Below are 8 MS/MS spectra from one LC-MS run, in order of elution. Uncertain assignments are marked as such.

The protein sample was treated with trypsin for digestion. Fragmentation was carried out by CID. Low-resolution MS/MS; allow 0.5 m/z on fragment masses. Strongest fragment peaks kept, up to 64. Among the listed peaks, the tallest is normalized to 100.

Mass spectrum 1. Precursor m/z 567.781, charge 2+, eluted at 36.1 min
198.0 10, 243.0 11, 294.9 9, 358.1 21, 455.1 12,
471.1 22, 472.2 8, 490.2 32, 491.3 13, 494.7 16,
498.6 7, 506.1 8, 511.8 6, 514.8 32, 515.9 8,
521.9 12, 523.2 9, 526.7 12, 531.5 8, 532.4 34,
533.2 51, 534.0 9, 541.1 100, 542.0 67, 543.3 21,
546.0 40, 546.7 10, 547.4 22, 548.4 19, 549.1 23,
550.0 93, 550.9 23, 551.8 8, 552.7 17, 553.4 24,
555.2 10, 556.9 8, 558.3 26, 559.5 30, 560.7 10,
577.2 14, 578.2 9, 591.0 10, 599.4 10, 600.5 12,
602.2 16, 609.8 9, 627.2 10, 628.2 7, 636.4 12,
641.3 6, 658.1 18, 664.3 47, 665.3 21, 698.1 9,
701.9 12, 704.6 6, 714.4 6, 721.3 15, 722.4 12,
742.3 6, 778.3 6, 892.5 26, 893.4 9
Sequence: (+57.02)-GQDLSSPAFR
Reliability: favoured
Fragment ions:
664.3  y6
490.2  y4
892.5  y8
558.3  b5
471.1  b4
358.1  b3
665.3  y6 isotope
577.2  y5
491.3  y4 isotope
243.0  b2
627.2  b6-H2O
893.4  y8 isotope
714.4  a7
742.3  b7

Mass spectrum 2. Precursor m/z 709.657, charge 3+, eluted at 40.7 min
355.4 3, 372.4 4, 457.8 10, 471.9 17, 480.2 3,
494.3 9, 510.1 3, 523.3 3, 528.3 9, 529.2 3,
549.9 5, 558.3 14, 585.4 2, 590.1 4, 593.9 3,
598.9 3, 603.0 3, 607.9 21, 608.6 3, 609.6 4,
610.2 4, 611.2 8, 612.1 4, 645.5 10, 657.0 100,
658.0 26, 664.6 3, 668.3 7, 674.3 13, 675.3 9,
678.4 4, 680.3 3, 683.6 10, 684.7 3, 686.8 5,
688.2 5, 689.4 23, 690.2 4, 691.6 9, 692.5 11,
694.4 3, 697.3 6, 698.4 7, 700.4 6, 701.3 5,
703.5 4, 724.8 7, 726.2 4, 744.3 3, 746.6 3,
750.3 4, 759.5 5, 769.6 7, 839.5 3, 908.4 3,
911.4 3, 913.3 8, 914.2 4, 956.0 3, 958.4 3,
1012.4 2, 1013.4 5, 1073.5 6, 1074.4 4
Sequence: (+57.02)-RFVFHNEQVYC(+57.02)PDC(+57.02)AK
Reliability: outside chance
Other possibilities: RFVFH(+57.02)NEQVYC(+57.02)PDC(+57.02)AK (outside chance)
Same sequence; the site is what is uncertain.
Fragment ions (top candidate):
689.4  b10 2+
607.9  b9 2+
558.3  b8 2+
692.5  y11 2+
494.3  b7 2+
913.3  y7
750.3  y6
914.2  y7 isotope
744.3  b5
1012.4  y8

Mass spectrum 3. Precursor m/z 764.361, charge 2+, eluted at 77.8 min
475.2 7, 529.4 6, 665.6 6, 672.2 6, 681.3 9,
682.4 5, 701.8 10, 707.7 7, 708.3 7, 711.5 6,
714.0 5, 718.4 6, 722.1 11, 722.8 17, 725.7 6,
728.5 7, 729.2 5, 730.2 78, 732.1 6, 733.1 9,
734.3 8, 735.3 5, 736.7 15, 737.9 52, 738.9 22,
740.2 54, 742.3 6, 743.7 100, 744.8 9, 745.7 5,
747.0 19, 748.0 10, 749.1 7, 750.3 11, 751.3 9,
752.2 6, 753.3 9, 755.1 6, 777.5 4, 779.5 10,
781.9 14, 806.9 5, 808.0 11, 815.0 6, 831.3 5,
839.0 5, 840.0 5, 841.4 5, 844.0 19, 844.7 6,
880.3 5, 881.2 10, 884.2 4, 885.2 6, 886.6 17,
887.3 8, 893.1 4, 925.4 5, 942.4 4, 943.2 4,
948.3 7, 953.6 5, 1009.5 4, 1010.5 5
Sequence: (+57.02)-AGFWEEFESLQK
Reliability: outside chance
Fragment ions:
475.2  y4
1009.5  y8

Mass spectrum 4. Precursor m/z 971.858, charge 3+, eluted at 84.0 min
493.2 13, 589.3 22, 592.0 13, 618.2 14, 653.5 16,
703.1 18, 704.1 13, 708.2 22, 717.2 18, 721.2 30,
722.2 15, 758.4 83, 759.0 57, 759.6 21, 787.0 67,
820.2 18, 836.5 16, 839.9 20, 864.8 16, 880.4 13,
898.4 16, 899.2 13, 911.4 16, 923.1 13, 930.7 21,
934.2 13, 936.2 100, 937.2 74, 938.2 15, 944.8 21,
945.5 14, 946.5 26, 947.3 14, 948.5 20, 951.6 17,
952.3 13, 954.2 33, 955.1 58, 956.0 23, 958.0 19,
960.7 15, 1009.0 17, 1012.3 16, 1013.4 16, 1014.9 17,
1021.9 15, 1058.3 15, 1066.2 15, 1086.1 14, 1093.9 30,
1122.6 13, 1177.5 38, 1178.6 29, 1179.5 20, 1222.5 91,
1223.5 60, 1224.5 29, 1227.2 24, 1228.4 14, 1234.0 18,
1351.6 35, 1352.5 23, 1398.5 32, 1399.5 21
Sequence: (+57.02)-IGEWELIQESGVPLKPLFGPGYTGIR
Reliability: outside chance
Fragment ions:
758.4  y14 2+
1177.5  y11
1398.5  b12
1178.6  y11 isotope
944.8  y18 2+
1399.5  b12 isotope
836.5  y16 2+
653.5  y12 2+
898.4  b7
880.4  b7-H2O or y17 2+

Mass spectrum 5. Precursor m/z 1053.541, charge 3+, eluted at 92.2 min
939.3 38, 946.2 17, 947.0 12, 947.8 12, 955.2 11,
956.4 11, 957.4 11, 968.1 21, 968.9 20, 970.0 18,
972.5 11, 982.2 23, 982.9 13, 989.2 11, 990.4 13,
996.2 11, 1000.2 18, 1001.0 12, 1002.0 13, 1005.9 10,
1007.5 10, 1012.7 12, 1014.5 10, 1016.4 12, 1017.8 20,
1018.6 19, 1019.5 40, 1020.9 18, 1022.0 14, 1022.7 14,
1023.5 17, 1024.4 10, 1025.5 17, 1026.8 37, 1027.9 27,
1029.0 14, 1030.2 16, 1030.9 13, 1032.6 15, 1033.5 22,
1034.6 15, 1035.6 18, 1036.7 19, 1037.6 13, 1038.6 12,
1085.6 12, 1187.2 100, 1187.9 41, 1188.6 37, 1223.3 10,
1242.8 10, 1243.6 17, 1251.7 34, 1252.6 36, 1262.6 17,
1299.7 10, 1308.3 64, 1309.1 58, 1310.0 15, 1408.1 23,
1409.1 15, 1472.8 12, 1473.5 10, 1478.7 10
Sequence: TIESILEPVAQQISH(+57.02)LVIMHEEGEVDGK
Reliability: outside chance
Fragment ions:
1187.2  y21 2+
1308.3  y23 2+
939.3  y25 3+
1251.7  y22 2+
1408.1  y25 2+
1035.6  b10-H2O
1243.6  y11
1472.8  y26 2+

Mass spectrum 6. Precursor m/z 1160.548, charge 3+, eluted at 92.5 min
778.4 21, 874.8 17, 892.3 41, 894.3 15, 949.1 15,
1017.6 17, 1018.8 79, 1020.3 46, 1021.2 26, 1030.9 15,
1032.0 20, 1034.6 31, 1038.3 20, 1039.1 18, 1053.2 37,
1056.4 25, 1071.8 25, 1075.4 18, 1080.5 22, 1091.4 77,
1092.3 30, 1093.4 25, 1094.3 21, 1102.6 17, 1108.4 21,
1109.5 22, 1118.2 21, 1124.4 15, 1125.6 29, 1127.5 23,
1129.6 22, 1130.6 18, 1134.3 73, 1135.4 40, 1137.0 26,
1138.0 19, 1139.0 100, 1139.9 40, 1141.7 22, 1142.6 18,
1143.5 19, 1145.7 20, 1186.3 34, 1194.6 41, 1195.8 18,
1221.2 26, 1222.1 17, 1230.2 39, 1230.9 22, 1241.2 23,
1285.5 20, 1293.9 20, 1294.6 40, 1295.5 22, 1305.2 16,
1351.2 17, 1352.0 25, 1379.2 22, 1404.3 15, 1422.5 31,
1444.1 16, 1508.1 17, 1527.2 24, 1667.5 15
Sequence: ITAADRTEGSLEGC(+57.02)LDC(+57.02)LLQALAQ(+0.98)NNAETSEK
Reliability: uncertain
Other possibilities: ITAADRTEGSLEGC(+57.02)LDC(+57.02)LLQALAQNNAETSEK as its M+1 isotope (outside chance)
Fragment ions (top candidate):
892.3  y8
1194.6  b22 2+
1294.6  b24 2+
1230.2  b23 2+
1352.0  b25 2+
1118.2  y20 2+
778.4  y7
1038.3  b19 2+
1075.4  y10-NH3
1102.6  b20 2+
1444.1  b27 2+
1667.5  b31 2+

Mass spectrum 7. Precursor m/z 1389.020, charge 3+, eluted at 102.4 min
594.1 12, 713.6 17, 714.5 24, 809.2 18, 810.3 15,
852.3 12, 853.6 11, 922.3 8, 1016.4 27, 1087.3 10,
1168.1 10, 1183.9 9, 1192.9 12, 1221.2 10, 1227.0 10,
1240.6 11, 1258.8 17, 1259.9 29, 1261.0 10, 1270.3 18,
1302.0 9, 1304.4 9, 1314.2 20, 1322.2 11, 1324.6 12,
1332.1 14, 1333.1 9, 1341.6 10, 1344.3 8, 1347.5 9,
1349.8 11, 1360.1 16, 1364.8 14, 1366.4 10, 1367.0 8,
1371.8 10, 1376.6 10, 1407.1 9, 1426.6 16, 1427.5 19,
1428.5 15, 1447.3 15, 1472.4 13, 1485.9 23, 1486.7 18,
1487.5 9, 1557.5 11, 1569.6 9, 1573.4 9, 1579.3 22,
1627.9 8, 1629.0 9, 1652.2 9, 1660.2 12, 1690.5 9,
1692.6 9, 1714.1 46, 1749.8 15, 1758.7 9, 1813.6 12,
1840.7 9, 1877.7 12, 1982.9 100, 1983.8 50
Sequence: QNLLQAAGNVGQASGELLQQIGESDTDPHFQDVLMQ(+0.98)LAK
Reliability: outside chance
Other possibilities: QNLLQAAGNVGQASGELLQQIGESDTDPHFQ(+0.98)DVLMQLAK (outside chance)
Same sequence; the site is what is uncertain.
Fragment ions (top candidate):
1714.1  y32 2+
714.5  y12 2+
1314.2  y23 2+
1427.5  y12
1749.8  y33 2+
1428.5  y12 isotope
1087.3  b22-H2O 2+
1758.7  y15
1407.1  y25 2+

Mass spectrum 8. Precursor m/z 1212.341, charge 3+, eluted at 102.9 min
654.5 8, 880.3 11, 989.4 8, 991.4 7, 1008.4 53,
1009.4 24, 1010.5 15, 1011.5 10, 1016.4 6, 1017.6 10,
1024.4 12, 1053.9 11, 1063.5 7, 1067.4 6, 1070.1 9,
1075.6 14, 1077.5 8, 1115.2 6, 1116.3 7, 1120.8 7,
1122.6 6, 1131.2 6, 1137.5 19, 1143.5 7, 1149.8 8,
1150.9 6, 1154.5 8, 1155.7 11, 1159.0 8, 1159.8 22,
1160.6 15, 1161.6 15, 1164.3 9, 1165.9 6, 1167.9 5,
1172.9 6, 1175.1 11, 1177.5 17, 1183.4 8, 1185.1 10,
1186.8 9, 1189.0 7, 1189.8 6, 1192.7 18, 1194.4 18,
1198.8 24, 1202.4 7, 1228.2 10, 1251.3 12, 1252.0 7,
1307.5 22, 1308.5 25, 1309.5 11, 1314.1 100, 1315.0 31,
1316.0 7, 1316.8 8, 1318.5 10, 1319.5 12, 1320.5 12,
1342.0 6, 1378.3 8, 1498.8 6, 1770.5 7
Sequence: LLPMAIQIQ(+0.98)PPNPSSPAPTLFLPSDPPLAWLLAK
Reliability: outside chance
Other possibilities: LLPMAIQIQPPNPSSPAPTLFLPSDPPLAWLLAK as its M+1 isotope (outside chance)
Fragment ions (top candidate):
1314.1  b25 2+ or y25 2+
1008.4  y9
1307.5  y12
1159.8  y22 2+
1024.4  y19 2+
880.3  b8
1155.7  b22-H2O 2+
1164.3  b22 2+
1378.3  y26 2+
654.5  y12 2+
1498.8  y28 2+
1067.4  y20 2+